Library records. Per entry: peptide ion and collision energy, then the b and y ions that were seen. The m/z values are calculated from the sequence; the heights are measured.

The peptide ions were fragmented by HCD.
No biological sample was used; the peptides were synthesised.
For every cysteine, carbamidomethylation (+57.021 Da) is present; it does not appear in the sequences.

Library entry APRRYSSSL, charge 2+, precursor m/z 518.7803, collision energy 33
132.102 | 57 y1; 219.134 | 100 y2; 241.153 | 29 b4^2; 366.201 | 14 b6^2; 409.717 | 29 b7^2
434.735 | 14 y7^2; 453.233 | 100 b8^2; 483.262 | 43 y8^2; 712.362 | 29 y6

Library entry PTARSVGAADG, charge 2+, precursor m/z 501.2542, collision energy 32
191.066 | 66 y2; 199.108 | 20 b2; 262.103 | 10 y3; 306.677 | 5 b6^2; 335.188 | 14 b7^2
370.706 | 42 b8^2; 406.225 | 26 b9^2; 426.246 | 8 b4; 463.738 | 43 b10^2; 513.278 | 7 b5
612.346 | 22 b6; 669.368 | 37 b7; 740.405 | 100 b8; 803.401 | 31 y9; 811.442 | 77 b9
904.448 | 44 y10

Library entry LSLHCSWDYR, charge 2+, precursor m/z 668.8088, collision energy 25
175.119 | 5 y1; 201.123 | 3 b2; 338.182 | 100 y2; 451.266 | 22 b4; 453.209 | 3 y3
512.209 | 53 y7^2; 568.751 | 26 y8^2; 611.297 | 11 b5; 612.267 | 23 y9^2; 639.289 | 4 y4
698.329 | 4 b6; 726.321 | 15 y5; 884.408 | 3 b7; 886.351 | 39 y6; 999.435 | 64 b8
1023.410 | 16 y7; 1136.494 | 3 y8; 1162.499 | 4 b9

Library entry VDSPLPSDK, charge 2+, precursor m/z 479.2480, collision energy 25
147.113 | 4 y1; 215.103 | 100 b2; 262.140 | 3 y2; 302.135 | 30 b3; 328.684 | 29 y6^2
349.172 | 5 y3; 372.200 | 67 y7^2; 399.187 | 2 b4; 446.225 | 95 y4; 512.271 | 4 b5
559.309 | 19 y5; 656.361 | 68 y6; 743.393 | 86 y7; 858.420 | 40 y8

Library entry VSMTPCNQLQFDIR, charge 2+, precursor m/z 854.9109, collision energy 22
175.119 | 7 y1; 187.108 | 3 b2; 288.203 | 14 y2; 318.148 | 5 b3; 403.230 | 9 y3
419.196 | 41 b4; 550.298 | 14 y4; 645.817 | 100 y10^2; 676.279 | 1 b6; 678.357 | 12 y5
696.340 | 28 y11^2; 761.861 | 11 y12^2; 790.322 | 2 b7; 791.441 | 8 y6; 805.377 | 6 y13^2
918.381 | 3 b8; 1031.465 | 4 b9; 1033.542 | 5 y8; 1159.523 | 5 b10; 1193.573 | 2 y9
1290.626 | 62 y10; 1306.592 | 2 b11; 1391.674 | 3 y11; 1421.619 | 3 b12

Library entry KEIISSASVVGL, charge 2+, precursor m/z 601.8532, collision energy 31
132.102 | 37 y1; 189.123 | 100 y2; 258.145 | 10 b2; 288.192 | 33 y3; 365.211 | 2 b7^2
371.229 | 18 b3; 408.727 | 8 b8^2; 458.261 | 4 b9^2; 484.313 | 20 b4; 571.345 | 7 b5
658.377 | 7 b6; 729.414 | 18 b7; 816.446 | 58 b8; 915.515 | 92 b9; 1014.583 | 33 b10
1071.604 | 12 b11

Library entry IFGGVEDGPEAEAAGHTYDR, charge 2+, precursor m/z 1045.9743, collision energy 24
175.119 | 40 y1; 453.209 | 20 y3; 554.257 | 20 y4; 718.341 | 60 b7; 748.337 | 40 y6
809.342 | 20 y15^2; 890.411 | 40 y8; 915.898 | 80 y18^2; 1019.454 | 40 y9; 1090.491 | 20 y10
1316.587 | 20 y12; 1373.608 | 100 y13; 1488.635 | 40 y14

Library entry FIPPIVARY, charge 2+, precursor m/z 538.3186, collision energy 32
261.160 | 3 b2; 359.716 | 27 y6^2; 408.242 | 100 y7^2; 409.219 | 2 y3; 508.288 | 7 y4
621.372 | 6 y5; 718.425 | 23 y6; 815.477 | 21 y7